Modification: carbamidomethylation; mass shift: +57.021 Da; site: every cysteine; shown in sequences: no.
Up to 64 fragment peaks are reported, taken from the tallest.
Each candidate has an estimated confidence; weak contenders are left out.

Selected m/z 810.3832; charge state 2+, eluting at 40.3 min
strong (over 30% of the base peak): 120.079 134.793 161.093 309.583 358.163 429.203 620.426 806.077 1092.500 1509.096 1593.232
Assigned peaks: y10 at 1092.500, b3 at 358.163, b4 at 429.203
Likeliest peptide: LEDAVSAEESEELAK
How sure: 0.60

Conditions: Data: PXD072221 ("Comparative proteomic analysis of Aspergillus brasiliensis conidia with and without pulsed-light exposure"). Organism(s): Aspergillus brasiliensis CBS 101740. Proteolytic enzyme: trypsin. Instrument for these spectra: Q Exactive HF.